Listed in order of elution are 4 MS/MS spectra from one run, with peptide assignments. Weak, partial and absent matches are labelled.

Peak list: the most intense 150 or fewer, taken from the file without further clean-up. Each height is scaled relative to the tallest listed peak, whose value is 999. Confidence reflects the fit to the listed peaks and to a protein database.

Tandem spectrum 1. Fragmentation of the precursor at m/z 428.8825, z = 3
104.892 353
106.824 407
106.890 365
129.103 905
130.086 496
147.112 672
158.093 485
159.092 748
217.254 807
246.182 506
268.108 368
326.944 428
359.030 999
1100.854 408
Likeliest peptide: KEFVNEM(ox)MIK
Assignment confidence: 0.35
Other candidates: KEFVNEMM(ox)IK 0.25
Too few site-determining ions to place the modification firmly.
Matched peaks (first sequence):
- y1-H2O, 129.103
- y1, 147.112
- y1-NH3, 130.086

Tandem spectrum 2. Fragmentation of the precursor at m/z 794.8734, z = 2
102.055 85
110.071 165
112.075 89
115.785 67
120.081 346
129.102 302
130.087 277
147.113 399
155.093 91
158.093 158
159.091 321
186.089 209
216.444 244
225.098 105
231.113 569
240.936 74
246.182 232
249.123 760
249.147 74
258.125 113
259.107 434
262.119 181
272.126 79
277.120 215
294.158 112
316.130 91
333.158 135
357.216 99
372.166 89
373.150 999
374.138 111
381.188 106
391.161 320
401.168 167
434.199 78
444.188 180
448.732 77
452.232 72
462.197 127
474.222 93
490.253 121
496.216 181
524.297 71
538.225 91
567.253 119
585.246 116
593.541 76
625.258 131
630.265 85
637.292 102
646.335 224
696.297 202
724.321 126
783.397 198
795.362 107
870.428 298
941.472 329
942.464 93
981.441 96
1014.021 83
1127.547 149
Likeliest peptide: EFNAWASHK(fo)DEVK
Assignment confidence: 0.90
PTMs: formylation on K9; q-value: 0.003; Protein match: GMP synthase [glutamine-hydrolyzing] subunit A (guaAA, Q58970)
Matched peaks:
- b3-H2O, 373.150
- a2, 249.123
- b2-H2O, 259.107
- y1, 147.113
- imm(F), 120.081
- y8, 941.472
- imm(W), 159.091
- b3, 391.161
- y1-H2O, 129.102
- y7, 870.428
- y1-NH3, 130.087
- y2, 246.182
- y5, 646.335
- b2, 277.120
- int. NA, 186.089
- y6, 783.397
- int. SHK(fo)D, 496.216
- int. FN, 262.119
- b4-H2O, 444.188
- int. K(fo)DE, 401.168
- imm(H), 110.071
- int. NA-CO, 158.093
- y9, 1127.547
- int. FNA, 333.158
- b4, 462.197
- y4, 490.253
- int. AW, 258.125
- int. HK(fo), 294.158
- b3-NH3, 374.138
- int. SHK(fo), 381.188
- int. SH, 225.098
- y3-H2O, 357.216
- int. HK(fo)DE, 538.225
- int. NAW, 372.166
- a1, 102.055
- b5-H2O, 630.265
- int. K(fo)D, 272.126

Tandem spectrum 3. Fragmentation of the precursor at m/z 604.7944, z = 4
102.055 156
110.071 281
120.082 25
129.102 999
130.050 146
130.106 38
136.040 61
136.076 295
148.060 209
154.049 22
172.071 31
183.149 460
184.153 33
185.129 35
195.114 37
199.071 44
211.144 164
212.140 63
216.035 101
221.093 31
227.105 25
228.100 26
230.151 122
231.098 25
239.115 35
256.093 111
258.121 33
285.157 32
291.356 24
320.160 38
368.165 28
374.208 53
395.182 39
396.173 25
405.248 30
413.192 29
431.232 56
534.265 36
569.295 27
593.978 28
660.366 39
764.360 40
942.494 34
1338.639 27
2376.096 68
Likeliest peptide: TKPIYGVQFHPEVAHTEYGNE
Assignment confidence: 0.60
Matched peaks:
- imm(Y), 136.076
- imm(H), 110.071
- y1, 148.060
- imm(E), 102.055
- y1-H2O, 130.050
- b2, 230.151
- b2-H2O, 212.140
- int. PIYG, 431.232
- int. PIY, 374.208
- b6, 660.366
- int. YGV, 320.160
- int. PEVAH, 534.265
- int. GVQ, 285.157
- int. QFH, 413.192
- imm(F), 120.082

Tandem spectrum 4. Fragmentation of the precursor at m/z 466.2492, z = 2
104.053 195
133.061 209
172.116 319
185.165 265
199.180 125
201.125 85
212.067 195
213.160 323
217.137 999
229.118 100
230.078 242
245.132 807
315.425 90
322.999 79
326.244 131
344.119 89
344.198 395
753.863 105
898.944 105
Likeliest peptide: MIVILDNGG
Assignment confidence: 0.60
Matched peaks:
- a2, 217.137
- b2, 245.132
- b3, 344.198
- int. IV, 213.160
- int. IV-CO, 185.165
- y3-NH3, 230.078
- y2, 133.061
- imm(M), 104.053
- int. IVI, 326.244
- int. LD, 229.118
- y4-H2O, 344.119
- int. LD-CO, 201.125

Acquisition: The biological source of the sample is Methanocaldococcus jannaschii. Sample details: material: purified recombinant glutamine amidotransferase, in-gel tryptic peptides; genotype: D110N substitution. Cleavage enzyme: trypsin. MS instrument: Q Exactive HF.